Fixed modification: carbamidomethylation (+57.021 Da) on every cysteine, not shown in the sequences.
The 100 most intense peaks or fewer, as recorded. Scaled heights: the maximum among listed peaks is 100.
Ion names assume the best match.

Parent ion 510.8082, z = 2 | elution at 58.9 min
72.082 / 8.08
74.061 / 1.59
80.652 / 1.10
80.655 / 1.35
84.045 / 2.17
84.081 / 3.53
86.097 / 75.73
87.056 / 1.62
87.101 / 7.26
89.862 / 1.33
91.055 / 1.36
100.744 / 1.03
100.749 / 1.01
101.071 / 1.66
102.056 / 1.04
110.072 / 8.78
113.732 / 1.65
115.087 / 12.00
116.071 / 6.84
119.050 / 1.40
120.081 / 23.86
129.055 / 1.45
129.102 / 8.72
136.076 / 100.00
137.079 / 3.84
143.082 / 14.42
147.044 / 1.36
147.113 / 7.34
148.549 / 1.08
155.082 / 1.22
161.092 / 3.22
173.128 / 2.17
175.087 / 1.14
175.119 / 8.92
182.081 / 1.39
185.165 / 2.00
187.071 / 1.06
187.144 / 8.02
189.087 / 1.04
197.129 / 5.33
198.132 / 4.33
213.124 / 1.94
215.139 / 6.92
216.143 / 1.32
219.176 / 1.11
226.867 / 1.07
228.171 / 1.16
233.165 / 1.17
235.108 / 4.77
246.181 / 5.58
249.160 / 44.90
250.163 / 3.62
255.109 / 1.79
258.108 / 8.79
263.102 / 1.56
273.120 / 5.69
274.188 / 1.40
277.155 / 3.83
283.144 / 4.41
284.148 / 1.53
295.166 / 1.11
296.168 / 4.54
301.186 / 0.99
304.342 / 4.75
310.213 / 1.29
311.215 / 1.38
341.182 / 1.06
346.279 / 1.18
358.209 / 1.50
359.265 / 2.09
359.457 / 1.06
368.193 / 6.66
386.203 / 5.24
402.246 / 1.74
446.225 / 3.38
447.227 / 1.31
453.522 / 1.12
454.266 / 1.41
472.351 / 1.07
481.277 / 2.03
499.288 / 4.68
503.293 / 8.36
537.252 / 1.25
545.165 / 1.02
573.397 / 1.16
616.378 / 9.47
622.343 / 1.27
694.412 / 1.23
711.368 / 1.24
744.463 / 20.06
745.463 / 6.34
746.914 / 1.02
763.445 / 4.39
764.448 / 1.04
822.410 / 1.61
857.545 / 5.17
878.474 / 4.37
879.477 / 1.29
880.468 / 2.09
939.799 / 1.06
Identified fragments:
* 72.082 = Imm-V
* 74.061 = Imm-T
* 84.081 = Imm-K-NH3
* 86.097 = Imm-L/I
* 87.056 = Imm-N
* 87.101 = Imm-L/I isotope
* 129.102 = y1-H2O
* 136.076 = Imm-Y
* 137.079 = Imm-Y isotope
* 147.113 = y1
* 187.144 = int. TL-CO
* 197.129 = int. TL-H2O
* 215.139 = int. TL
* 216.143 = int. TL isotope
* 228.171 = y2-H2O
* 246.181 = y2
* 249.160 = a2
* 250.163 = a2 isotope
* 255.109 = int. GNT-H2O
* 273.120 = int. GNT
* 277.155 = b2
* 359.265 = y3
* 386.203 = int. LGNT
* 472.351 = y4
* 573.397 = y5
* 744.463 = y7
* 745.463 = y7 isotope
* 857.545 = y8
Interpretation: YLGNTLIVK
Chance of being right: 0.99
Calculated monoisotopic mass: 1019.6015 Da
Precursor error: +0.3 ppm
Bond coverage: 7 of 8
Measured neutral mass: 1019.602 Da
Residues the ladder does not order: G3-N4

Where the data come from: Peptides were produced with trypsin as the protease. Measured on Q Exactive.